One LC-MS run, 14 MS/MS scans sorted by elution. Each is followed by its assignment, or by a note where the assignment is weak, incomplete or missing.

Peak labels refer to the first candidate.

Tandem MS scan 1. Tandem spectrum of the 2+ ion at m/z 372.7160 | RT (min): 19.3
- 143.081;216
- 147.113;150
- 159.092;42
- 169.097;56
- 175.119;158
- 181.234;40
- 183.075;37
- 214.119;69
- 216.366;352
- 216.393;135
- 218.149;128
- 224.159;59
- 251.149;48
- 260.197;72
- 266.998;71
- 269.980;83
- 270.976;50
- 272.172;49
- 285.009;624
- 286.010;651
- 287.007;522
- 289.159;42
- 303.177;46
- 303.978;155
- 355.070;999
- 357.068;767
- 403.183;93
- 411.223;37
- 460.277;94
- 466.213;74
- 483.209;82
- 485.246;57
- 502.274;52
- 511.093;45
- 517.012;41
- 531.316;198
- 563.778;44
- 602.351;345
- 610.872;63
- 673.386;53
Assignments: 602.351 y6 | 143.081 b2 | 531.316 y5 | 147.113 y1 | 218.149 y2 | 460.277 y4 | 214.119 b3 | 673.386 y7
Sequence: AAAALEAK
Certainty: 0.99
Modifications: none | Elemental formula: C32H57N9O11 | Organism: Bos taurus | Stretches of unproven order: L5-E6

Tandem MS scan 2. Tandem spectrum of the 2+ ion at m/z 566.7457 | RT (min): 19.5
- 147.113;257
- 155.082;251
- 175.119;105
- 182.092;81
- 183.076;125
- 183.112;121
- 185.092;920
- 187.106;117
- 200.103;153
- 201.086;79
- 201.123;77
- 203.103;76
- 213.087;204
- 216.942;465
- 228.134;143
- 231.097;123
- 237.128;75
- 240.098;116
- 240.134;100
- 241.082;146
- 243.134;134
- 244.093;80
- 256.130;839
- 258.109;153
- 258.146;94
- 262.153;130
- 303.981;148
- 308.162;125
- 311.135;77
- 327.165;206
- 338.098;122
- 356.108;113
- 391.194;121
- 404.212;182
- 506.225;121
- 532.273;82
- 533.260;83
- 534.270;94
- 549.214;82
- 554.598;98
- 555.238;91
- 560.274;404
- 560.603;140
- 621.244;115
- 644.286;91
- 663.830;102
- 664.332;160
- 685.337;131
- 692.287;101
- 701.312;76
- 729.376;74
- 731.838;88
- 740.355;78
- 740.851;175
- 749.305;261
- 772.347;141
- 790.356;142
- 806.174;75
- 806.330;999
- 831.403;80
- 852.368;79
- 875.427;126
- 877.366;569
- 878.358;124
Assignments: 806.330 y8 | 185.092 b2 | 256.130 b3 | 877.366 y9 | 749.305 y7 | 327.165 b4 | 200.103 internal AAG | 228.134 a3 | 262.153 y2 | 391.194 y3 | 506.225 y4 | 621.244 y5 | 175.119 y1 | 692.287 y6 | 244.093 internal GAD
Sequence: (+42.01)-AAAAGGADDESR
Certainty: 0.99
Modifications: acetylation on the N-terminus | Elemental formula: C43H69N15O21 | Organism: Bos taurus | Stretches of unproven order: A1-A2

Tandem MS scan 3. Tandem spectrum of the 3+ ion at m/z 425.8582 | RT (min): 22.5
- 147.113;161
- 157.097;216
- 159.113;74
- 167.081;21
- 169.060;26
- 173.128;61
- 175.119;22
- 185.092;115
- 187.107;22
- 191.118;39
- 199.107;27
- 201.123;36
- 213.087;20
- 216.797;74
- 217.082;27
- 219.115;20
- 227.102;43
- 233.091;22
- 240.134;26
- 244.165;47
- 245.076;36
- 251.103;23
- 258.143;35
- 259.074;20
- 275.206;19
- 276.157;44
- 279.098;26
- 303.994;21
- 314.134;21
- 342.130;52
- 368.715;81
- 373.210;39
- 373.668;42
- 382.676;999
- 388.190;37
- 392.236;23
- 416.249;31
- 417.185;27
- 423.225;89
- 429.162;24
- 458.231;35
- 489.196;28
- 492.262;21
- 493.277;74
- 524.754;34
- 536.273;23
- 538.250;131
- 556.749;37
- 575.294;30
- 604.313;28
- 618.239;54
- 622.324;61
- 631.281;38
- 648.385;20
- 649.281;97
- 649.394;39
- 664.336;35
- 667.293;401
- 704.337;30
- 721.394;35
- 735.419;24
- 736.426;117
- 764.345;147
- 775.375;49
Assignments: 147.113 y1 | 493.277 y4 | 622.324 y5 | 556.749 y9²⁺ | 721.394 y6 | 524.754 y9-CH4SO²⁺ | 604.313 y5-H2O | 279.098 b2 | 251.103 a2 | 275.206 y2
Sequence: YDEM(+15.99)VESMKK
Certainty: 0.90
Modifications: oxidation on M4 | Elemental formula: C53H86N12O20S2 | Organism: Bos taurus | Stretches of unproven order: E3-M4, S7-M8
Looks chimeric with: SPEDFEK (2+, m/z 426.19): 185.092 b2 | 276.157 y2 | 314.134 b3 | 423.225 y3 | 429.162 b4 | 538.250 y4 | 667.293 y5 | 764.345 y6

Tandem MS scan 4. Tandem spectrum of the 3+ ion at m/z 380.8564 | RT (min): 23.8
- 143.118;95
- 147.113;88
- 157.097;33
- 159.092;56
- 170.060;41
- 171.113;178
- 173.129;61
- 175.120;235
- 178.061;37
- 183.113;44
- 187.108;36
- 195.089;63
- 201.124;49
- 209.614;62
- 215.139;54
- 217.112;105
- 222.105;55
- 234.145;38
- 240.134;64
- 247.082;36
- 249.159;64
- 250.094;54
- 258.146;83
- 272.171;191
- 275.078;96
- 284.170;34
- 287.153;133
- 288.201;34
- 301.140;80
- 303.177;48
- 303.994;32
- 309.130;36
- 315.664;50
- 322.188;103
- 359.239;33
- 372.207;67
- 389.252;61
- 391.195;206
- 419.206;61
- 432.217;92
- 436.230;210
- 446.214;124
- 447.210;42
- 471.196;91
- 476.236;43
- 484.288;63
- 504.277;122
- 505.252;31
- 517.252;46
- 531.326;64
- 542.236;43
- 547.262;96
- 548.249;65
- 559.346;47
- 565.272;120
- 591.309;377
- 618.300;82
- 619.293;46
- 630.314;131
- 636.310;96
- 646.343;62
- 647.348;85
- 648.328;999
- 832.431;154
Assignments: 175.120 y1 | 436.230 y3 | 832.431 y7 | 565.272 y4 | 322.188 y2 | 547.262 y4-H2O | 636.310 y5 | 618.300 y5-H2O | 548.249 y4-NH3 | 419.206 y3-NH3 | 309.130 b3 | 505.252 b5
Sequence: NGHPVAENFR
Certainty: 0.99
Modifications: none | Elemental formula: C49H73N17O15 | Organism: Bos taurus | Stretches of unproven order: N1-H3, P4-V5

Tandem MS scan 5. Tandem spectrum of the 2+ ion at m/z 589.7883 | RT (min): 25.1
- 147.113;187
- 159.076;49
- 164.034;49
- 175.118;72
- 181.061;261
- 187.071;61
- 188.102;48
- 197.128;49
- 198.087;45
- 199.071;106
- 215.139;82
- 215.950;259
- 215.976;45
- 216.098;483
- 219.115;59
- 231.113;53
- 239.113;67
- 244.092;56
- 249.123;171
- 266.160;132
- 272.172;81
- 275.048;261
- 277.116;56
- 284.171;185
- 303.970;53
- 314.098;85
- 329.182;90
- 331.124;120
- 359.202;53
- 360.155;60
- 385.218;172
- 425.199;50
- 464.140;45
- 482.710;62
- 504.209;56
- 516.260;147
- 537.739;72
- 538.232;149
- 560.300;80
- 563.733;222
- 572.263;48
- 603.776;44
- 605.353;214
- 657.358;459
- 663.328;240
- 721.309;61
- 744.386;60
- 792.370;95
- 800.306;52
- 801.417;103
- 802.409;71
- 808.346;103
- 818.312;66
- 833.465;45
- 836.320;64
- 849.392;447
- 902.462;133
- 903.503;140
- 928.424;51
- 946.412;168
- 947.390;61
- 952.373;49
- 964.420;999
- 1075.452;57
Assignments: 657.358 y7 | 147.113 y1 | 249.123 a2 | 516.260 y11-H2O²⁺ | 902.462 y10 | 801.417 y9 | 329.182 y7²⁺ | 560.300 y6 | 360.155 b3-H2O | 744.386 y8 | 504.209 b5-H2O | 277.116 b2
Sequence: EFTGSPPSSAAK
Certainty: 0.99
Modifications: none | Elemental formula: C51H79N13O19 | Organism: Bos taurus | Stretches of unproven order: E1-F2, P7-A11

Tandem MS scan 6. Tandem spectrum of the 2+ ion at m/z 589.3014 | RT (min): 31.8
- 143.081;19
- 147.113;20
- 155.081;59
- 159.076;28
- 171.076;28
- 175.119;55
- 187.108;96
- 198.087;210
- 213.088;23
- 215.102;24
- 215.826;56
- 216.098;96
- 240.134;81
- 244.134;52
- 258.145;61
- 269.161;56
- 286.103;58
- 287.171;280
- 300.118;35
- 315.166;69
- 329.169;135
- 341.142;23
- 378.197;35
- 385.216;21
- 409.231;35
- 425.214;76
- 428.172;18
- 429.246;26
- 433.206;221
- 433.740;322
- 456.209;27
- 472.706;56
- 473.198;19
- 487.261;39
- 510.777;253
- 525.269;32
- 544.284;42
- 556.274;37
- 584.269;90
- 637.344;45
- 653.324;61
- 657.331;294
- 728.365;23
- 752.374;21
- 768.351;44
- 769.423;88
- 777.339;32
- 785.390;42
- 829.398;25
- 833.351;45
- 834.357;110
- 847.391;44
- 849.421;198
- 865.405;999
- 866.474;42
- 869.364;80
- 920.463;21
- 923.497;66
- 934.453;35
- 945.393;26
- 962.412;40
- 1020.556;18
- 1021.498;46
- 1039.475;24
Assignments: 849.421 y7 | 240.134 b3-H2O | 425.214 y7²⁺ | 258.145 b3 | 175.119 y1 | 637.344 y5 | 409.231 y3 | 752.374 y6 | 920.463 y8
Sequence: GSLAPDVEPHR
Certainty: 0.90
Modifications: none | Elemental formula: C50H80N16O17 | Organism: Bos taurus | Stretches of unproven order: G1-L3, V7-E8, P9-H10

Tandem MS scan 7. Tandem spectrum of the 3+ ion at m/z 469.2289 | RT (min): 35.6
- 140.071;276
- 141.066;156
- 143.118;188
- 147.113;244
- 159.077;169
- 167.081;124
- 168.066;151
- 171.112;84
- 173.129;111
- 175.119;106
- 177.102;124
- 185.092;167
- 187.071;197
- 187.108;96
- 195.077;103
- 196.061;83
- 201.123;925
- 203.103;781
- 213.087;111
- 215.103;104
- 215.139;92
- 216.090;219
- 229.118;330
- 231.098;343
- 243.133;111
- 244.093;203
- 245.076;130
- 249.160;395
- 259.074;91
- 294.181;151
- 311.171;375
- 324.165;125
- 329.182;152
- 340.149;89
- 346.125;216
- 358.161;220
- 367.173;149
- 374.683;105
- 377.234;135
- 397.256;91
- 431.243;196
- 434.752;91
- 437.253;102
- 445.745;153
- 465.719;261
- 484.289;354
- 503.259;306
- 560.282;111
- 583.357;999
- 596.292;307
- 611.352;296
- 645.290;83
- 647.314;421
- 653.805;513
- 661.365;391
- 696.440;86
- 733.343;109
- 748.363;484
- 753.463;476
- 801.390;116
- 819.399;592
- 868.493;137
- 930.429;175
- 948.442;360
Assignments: 653.805 y11²⁺ | 596.292 y10²⁺ | 503.259 y8²⁺ | 445.745 y7²⁺ | 175.119 y1 | 215.103 b2 | 187.108 a2 | 645.290 y11-NH3²⁺
Sequence: VDADDRPEGYLR
Certainty: 0.90
Modifications: none | Elemental formula: C59H92N18O22 | Organism: Bos taurus | Stretches of unproven order: A3-D4, R6-L11
Looks chimeric with: TEDLEATSEHFK (3+, m/z 469.55): 147.113 y1 | 231.098 b2 | 294.181 y2 | 346.125 b3 | 431.243 y3 | 560.282 y4 | 647.314 y5 | 748.363 y6 | 819.399 y7 | 948.442 y8

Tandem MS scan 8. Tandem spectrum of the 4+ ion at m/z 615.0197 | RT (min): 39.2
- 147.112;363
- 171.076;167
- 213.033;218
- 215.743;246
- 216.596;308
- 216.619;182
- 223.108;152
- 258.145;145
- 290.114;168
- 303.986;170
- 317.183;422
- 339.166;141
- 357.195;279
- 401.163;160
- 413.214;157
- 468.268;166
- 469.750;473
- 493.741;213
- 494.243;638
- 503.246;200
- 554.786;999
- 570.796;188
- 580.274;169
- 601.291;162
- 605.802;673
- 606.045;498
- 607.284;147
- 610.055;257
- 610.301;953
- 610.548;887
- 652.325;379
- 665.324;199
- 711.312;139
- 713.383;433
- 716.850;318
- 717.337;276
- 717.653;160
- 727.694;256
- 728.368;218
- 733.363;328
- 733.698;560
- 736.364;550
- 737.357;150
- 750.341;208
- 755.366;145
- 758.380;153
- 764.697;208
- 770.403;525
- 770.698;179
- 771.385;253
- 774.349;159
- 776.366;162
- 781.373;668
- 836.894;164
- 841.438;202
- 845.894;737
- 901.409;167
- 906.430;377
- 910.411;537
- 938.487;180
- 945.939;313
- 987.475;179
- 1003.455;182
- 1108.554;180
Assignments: 845.894 y13²⁺ | 781.373 y12²⁺ | 910.411 y14²⁺ | 652.325 y10²⁺ | 716.850 y11²⁺ | 945.939 y15²⁺ | 728.368 y6 | 570.796 y9²⁺ | 1003.455 y16²⁺ | 290.114 b3-H2O | 901.409 y14-H2O²⁺ | 836.894 y13-H2O²⁺ | 607.284 y14³⁺
Sequence: GSYGSDAEEEEYRQQLSEHSR
Certainty: 0.90
Modifications: none | Elemental formula: C100H149N31O42 | Organism: Bos taurus | Stretches of unproven order: G1-S5, R13-Q15, L16-R21

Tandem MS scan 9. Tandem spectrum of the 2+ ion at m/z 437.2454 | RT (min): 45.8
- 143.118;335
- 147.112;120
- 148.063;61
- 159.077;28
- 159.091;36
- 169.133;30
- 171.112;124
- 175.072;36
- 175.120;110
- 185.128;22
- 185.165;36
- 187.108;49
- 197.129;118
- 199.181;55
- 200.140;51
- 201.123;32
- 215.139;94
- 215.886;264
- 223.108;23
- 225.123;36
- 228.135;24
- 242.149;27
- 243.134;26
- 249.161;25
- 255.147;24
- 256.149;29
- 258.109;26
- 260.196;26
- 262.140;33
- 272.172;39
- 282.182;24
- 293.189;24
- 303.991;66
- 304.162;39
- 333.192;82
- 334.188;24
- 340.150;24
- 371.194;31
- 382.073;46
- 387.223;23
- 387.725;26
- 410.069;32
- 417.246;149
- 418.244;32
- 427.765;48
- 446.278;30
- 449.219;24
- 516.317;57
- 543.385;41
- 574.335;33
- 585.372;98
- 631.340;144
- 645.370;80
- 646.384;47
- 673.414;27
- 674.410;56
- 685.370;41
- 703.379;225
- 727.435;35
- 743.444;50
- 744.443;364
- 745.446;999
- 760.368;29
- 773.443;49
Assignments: 143.118 a2 | 703.379 y5 | 171.112 b2 | 147.112 y1 | 333.192 y2 | 685.370 y5-H2O | 159.091 Imm-W | 574.335 y4 | 371.194 internal EQI | 446.278 y3
Sequence: AVEQIWK
Certainty: 0.95
Modifications: none | Elemental formula: C41H64N10O11 | Organism: Bos taurus | Stretches of unproven order: A1-V2

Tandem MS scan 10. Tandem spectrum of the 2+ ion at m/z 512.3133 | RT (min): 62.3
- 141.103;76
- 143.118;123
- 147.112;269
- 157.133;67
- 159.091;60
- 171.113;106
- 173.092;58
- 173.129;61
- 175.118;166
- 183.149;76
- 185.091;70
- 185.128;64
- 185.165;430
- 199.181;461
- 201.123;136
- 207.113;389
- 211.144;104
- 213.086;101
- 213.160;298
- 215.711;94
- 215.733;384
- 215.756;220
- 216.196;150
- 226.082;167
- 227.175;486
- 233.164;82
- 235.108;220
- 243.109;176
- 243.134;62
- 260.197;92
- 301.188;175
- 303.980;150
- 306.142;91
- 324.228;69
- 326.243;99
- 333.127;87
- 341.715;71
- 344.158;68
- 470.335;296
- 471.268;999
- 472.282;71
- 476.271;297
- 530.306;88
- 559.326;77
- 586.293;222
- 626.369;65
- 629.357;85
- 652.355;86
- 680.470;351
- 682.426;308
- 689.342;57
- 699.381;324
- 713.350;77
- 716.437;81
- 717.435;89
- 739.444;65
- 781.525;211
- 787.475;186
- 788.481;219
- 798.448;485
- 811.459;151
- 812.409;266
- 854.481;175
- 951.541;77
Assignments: 185.165 a2 | 682.426 y6 | 213.160 b2 | 175.118 y1 | 811.459 y7 | 472.282 y4 | 341.715 y6²⁺
Sequence: LVEPLLSPR
Certainty: 0.40
Alternatives: IVLPEPSIR (0.25); NQTPLPLIK (0.15)

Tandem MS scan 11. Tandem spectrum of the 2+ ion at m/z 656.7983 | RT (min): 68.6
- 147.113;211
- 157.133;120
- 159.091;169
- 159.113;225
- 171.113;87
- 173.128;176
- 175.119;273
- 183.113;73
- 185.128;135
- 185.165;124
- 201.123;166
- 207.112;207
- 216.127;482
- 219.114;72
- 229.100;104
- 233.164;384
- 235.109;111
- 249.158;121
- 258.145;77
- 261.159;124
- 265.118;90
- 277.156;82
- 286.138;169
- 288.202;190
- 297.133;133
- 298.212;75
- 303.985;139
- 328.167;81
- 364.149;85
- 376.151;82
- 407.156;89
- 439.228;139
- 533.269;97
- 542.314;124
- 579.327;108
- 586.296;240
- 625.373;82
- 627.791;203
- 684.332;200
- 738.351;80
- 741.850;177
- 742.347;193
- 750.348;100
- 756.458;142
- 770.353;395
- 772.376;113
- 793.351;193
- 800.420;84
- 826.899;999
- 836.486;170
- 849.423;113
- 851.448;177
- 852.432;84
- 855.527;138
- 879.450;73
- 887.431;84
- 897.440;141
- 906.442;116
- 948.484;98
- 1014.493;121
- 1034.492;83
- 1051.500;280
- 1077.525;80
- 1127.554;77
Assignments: 147.113 y1 | 793.351 y6 | 159.091 Imm-W | 906.442 y7 | 533.269 y4 | 407.156 b3 | 1034.492 y8 | 258.145 y2-H2O
Sequence: YDQLMEAWEK
Certainty: 0.90
Modifications: none | Elemental formula: C59H85N13O19S | Stretches of unproven order: Y1-D2, M5-E6, A7-E9

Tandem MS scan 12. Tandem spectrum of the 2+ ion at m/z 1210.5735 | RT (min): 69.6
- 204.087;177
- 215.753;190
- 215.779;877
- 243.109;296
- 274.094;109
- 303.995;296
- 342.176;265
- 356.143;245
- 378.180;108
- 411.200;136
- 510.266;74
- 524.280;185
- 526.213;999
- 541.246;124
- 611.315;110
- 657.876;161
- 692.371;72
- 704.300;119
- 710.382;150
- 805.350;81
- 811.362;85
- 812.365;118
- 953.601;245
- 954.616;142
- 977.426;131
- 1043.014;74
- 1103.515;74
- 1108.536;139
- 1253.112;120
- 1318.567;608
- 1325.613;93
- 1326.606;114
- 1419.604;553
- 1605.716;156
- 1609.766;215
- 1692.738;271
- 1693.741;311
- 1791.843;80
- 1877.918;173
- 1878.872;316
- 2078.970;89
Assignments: 1318.567 y11 | 1419.604 y12 | 977.426 y8 | 541.246 y4 | 704.300 y5 | 378.180 y3 | 805.350 y6
Sequence: SQVSLSVSNVTPEDTATYYC(+57.02)AK
Certainty: 0.90
Modifications: carbamidomethylation on C20 | Elemental formula: C103H162N26O39S | Organism: Bos taurus | Stretches of unproven order: S1-V10, P12-D14, T15-A16, C20-K22

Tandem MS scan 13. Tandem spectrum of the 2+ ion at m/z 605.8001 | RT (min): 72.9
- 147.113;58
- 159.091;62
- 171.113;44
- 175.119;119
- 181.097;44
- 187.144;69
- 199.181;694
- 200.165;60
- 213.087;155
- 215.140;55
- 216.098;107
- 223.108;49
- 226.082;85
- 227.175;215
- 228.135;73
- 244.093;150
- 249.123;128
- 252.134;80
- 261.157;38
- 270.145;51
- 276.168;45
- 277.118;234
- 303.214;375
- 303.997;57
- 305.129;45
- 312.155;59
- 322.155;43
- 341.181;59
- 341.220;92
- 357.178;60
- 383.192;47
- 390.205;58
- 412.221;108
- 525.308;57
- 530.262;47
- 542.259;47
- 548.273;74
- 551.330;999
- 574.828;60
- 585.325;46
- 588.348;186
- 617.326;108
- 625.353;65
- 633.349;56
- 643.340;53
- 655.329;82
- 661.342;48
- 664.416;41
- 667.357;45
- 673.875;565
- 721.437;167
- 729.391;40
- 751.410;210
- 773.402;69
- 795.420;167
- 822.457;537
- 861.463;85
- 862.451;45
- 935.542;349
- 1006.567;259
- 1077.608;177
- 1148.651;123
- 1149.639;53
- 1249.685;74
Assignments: 861.463 y7 | 159.091 Imm-W | 147.113 y1 | 633.349 y5 | 322.155 a2 | 729.391 y6-NH3 | 261.157 y2
Sequence: WYDLMIQNK
Certainty: 0.90
Modifications: none | Elemental formula: C56H83N13O15S | Organism: Bos taurus | Stretches of unproven order: W1-Y2, D3-L4, M5-Q7

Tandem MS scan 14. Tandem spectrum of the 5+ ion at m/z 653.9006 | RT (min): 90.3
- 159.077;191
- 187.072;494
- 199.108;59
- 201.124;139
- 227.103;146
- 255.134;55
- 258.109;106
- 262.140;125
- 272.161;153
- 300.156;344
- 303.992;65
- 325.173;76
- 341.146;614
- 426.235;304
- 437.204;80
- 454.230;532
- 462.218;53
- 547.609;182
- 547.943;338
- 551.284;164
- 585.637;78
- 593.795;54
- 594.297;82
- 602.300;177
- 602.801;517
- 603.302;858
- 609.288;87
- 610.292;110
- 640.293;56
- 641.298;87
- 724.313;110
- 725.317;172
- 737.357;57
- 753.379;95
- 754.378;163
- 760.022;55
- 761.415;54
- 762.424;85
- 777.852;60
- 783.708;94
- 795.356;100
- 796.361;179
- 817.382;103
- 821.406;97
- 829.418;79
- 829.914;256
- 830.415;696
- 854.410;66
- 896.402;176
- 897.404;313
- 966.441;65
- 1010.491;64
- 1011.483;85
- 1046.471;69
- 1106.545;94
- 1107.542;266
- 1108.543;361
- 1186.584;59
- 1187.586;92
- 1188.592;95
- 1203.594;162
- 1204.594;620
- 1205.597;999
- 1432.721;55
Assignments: 258.109 b3 | 817.382 y20³⁺ | 783.708 y19³⁺ | 1046.471 y8 | 640.293 y10-NH3²⁺ | 760.022 y18³⁺
Sequence: AADLDSDQTATREEFTAFLHPEEFEHMK
Certainty: 0.60

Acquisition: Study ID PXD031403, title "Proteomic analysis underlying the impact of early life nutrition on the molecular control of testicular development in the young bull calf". The sample is from Bos taurus. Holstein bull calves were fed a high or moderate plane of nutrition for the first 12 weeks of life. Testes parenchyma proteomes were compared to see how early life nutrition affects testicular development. Sample conditions: material: testes parenchyma. Protease for the digest: trypsin. The mass spectrometer used was Q Exactive, with HCD as the fragmentation method.